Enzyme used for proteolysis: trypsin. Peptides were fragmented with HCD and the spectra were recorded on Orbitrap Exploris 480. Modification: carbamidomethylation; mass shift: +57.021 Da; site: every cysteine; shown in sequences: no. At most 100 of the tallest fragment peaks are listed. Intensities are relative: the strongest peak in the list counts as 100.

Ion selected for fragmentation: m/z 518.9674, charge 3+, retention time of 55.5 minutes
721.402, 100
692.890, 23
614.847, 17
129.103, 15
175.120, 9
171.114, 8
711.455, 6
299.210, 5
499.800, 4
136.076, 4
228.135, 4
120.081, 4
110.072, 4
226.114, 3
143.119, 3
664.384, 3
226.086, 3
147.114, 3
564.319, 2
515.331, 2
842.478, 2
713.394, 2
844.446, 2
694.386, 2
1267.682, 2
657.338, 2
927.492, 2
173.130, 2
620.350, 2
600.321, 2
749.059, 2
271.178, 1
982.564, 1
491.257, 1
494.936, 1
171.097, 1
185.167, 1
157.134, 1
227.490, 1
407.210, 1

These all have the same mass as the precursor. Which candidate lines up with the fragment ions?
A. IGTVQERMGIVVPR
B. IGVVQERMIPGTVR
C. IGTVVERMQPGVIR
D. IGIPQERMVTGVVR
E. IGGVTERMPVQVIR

The answer is IGGVTERMPVQVIR, option E.

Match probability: 99%
Ions assigned: y13(2+) at 721.402 | y12(2+) at 692.890 | y10(2+) at 614.847 | y1 at 175.120 | b2 at 171.114 | y6 at 711.455 | y8(2+) at 499.800 | b3 at 228.135 | a2 at 143.119 | y11(2+) at 664.384 | y9(2+) at 564.319 | y4 at 515.331 | b7 at 713.394 | b8 at 844.446 | b12 at 1267.682 | y2-NH3 at 271.178